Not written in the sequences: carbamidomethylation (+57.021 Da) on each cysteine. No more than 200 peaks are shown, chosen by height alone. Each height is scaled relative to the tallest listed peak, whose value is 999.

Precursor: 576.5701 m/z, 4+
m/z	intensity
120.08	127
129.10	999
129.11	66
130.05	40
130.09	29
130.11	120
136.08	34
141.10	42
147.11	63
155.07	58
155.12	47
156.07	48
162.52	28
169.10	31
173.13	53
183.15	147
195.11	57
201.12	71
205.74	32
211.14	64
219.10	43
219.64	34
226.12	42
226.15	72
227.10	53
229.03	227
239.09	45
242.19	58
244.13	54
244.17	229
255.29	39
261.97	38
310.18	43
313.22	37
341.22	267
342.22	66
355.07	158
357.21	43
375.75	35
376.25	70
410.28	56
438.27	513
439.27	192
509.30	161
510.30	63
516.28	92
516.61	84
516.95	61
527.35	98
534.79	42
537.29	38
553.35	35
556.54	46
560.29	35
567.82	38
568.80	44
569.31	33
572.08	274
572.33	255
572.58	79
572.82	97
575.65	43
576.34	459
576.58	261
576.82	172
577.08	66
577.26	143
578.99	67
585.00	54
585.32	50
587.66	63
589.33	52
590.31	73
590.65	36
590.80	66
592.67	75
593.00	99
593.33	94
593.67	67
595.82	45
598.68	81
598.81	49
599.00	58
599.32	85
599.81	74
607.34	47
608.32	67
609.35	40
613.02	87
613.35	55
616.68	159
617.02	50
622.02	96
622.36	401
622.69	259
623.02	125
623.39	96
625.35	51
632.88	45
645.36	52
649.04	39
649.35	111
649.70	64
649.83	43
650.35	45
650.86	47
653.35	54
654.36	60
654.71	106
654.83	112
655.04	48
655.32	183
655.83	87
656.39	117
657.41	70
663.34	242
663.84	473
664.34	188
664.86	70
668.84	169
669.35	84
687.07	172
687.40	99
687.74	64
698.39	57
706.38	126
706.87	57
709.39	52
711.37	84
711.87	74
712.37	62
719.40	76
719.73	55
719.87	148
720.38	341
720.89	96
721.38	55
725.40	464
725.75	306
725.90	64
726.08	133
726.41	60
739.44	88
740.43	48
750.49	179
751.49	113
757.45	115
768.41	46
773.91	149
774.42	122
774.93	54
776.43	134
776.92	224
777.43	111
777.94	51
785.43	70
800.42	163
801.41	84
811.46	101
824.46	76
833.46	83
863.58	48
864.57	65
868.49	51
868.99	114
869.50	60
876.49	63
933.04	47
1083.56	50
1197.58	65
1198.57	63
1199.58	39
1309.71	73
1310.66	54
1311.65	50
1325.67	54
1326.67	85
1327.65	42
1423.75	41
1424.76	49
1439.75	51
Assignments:
y2: 219.10
y7: 800.42
y10++: 568.80
y12++: 668.84
y14++: 773.91
y14+++: 516.28
b5: 527.35
b6: 656.39
b7: 757.45
b16+++: 572.33
b20+++: 719.40
y1-H2O: 130.05
b2-NH3: 211.14
b4-H2O: 410.28
b7-H2O: 739.44
b7-NH3: 740.43
y14+++ 13C: 516.61
y14+++ 13C2: 516.95
b20+++ 13C: 719.73
y14++ 13C: 774.42
y7 13C: 801.41
Rank 1: KVLSVETPLSIQAHPNKELAE, probability 90%
Chemical formula: C102H171N27O33
Theoretical neutral mass: 2302.2533 Da
Matched intensity: 11%
Protein match: Mannose-6-phosphate isomerase (MPI, P34949)
Location: 99-119
Protein's organism: Homo sapiens
Apparently also in the isolation window: KDIIRQPSEEEIIKLAPPPK [z=4] - y1 147.11, y2 244.17, y3 341.22, b3 357.21, y4 438.27, y7 750.49, b11 1325.67

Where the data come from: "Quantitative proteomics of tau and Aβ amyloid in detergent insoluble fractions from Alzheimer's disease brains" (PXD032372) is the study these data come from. Sample species: Homo sapiens. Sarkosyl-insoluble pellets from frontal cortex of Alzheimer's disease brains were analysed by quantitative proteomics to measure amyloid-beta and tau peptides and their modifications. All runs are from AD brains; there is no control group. Peptides were produced with Lys-N as the protease. Instrument = Orbitrap Eclipse; fragmentation = HCD.